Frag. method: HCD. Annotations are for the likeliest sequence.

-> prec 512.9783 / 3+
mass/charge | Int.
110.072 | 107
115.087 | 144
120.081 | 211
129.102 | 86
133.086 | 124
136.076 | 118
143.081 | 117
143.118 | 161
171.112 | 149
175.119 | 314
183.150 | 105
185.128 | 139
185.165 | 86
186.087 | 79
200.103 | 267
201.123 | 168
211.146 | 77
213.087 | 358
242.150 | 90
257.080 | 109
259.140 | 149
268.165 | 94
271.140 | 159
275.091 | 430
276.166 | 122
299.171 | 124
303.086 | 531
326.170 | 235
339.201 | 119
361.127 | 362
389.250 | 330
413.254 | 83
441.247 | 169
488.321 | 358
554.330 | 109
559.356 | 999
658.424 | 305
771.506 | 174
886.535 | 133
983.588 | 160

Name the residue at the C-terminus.
The residue is arginine (R).

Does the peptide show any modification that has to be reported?
No, none to report.

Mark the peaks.
559.356 is y5+, 213.087 is internal PD, 488.321 is y4+, 389.250 is y3+, 175.119 is y1+, 658.424 is y6+, 200.103 is b3+, 326.170 is internal LPD, 771.506 is y7+, 441.247 is b6+, 143.118 is internal LG-CO, 983.588 is y9+, 271.140 is b4+, 171.112 is internal LG, 259.140 is y2-NH3+, 115.087 is a2+, 185.128 is internal AL, 886.535 is y8+, 299.171 is internal GALG, 276.166 is y2+, 143.081 is b2+, 554.330 is b7+, 183.150 is internal LP-CO, 268.165 is internal GLP, 242.150 is internal GAL, 413.254 is a6+, 211.146 is internal LP

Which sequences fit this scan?
* AAGALGLPDLVAVLTR - secure

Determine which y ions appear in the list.
y1, y2, y3, y4, y5, y6, y7, y8 and y9.

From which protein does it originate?
Epiplakin (EPPK1, P58107), residues 2681 to 2696.